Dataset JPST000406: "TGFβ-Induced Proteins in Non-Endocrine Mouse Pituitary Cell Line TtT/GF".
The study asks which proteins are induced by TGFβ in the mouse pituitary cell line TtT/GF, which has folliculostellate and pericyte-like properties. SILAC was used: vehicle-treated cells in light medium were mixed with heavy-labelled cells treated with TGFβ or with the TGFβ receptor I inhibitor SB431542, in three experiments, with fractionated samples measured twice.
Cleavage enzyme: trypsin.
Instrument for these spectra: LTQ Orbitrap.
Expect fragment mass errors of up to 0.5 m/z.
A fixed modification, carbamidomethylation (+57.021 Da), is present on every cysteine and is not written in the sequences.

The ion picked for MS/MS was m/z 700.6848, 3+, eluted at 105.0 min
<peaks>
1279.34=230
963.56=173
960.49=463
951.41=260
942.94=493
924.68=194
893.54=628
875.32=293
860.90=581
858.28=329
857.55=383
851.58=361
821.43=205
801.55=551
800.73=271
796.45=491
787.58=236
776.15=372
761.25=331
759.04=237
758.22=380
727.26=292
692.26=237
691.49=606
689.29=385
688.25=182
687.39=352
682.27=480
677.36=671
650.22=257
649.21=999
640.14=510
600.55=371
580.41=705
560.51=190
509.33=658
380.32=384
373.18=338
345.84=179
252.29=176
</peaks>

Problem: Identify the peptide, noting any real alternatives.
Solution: NTVMCAVVEQFLQAEQAR(+6), 99%

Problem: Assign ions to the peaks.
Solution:
252.29  y2
380.32  y3
509.33  y4
580.41  y5
640.14  b11++
677.36  b6
761.25  b13++
787.58  b14-H2O++
796.45  b14++
821.43  y7
860.90  b15++
893.54  y15++
942.94  y16++
951.41  b17-H2O++ or y8-NH3
960.49  b17++

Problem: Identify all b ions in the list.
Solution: b6, b11, b13, b14, b15 and b17.

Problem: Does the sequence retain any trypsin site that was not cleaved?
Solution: The peptide contains none.

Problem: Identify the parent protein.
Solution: E3 ubiquitin/ISG15 ligase TRIM25 (Trim25, Q61510), residues 66 to 83.